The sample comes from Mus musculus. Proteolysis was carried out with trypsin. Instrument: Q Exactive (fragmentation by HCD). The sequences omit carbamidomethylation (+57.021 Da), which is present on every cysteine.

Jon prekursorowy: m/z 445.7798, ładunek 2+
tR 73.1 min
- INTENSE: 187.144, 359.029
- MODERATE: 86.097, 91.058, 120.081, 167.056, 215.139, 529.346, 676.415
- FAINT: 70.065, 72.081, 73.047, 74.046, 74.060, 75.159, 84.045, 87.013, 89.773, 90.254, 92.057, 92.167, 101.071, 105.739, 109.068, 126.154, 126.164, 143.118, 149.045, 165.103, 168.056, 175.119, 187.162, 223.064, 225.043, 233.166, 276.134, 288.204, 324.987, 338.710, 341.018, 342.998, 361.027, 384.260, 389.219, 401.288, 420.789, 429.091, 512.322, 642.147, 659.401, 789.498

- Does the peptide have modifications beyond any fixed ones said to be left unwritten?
  None.

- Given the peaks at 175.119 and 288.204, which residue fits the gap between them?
  The distance between the peaks is 113.085, which fits the residue mass of leucine or isoleucine (L/I), 113.084.

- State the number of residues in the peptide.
  A total of 7 residues.

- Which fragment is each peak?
  175.119 y1 +R; 288.204 y2 +L; 401.288 y3 +L; 529.346 y4 +Q; 676.415 y5 +F; 338.710 y5++; 789.498 y6 +L; 215.139 b2 +TL; 384.260 y3-NH3; 512.322 y4-NH3; 74.060 a1; 187.144 a2; 276.134 internal FQ; 389.219 internal LFQ; 84.045 Imm-Q-NH3; 86.097 Imm-L/I; 101.071 Imm-Q; 120.081 Imm-F

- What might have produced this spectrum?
  TLFQLLR
Match confidence: 99%
Other candidates: none found